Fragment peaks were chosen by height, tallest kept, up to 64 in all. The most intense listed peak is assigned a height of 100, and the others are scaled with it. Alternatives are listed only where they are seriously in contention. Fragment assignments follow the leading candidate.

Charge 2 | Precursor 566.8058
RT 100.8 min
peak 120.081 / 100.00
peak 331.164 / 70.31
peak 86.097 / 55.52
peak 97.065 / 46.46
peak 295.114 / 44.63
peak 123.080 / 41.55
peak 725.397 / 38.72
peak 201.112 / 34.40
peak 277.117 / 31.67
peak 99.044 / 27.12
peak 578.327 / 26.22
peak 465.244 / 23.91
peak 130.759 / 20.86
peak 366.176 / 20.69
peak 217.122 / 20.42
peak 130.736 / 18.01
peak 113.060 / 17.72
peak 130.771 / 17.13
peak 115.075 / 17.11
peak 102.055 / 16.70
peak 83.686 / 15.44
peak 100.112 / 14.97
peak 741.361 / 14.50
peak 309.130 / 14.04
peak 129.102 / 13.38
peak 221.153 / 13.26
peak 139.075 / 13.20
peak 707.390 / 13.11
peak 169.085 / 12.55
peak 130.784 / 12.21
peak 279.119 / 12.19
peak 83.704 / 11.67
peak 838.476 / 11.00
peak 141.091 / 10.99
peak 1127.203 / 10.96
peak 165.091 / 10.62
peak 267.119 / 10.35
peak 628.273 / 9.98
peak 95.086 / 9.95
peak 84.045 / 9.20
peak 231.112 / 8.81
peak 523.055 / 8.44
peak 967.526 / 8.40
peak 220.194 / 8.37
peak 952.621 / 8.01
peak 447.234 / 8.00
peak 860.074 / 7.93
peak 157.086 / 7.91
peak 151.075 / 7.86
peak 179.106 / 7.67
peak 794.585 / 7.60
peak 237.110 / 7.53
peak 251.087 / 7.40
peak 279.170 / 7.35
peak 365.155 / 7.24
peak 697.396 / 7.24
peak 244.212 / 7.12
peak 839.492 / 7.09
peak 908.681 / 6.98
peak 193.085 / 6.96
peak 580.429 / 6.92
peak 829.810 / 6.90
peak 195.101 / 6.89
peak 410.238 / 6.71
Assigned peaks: Imm-F at 120.081, Imm-L/I at 86.097, b6+ at 725.397, y2-H2O+ at 277.117, b5+ at 578.327, b4+ at 465.244, b3+ at 366.176, a1+ at 102.055, b6-H2O+ at 707.390, b7+ at 838.476, Imm-E-H2O at 84.045, b8+ at 967.526, b4-H2O+ at 447.234, a6+ at 697.396
Leading candidate: EVHVLFLEF, probability 0.99
Calculated monoisotopic mass: 1131.5964 Da; Explained intensity: 33%; Measured neutral mass: 1131.597 Da

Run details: Source organism: Homo sapiens. Measurement was carried out with no protease digestion. The spectra were recorded on orbitrap.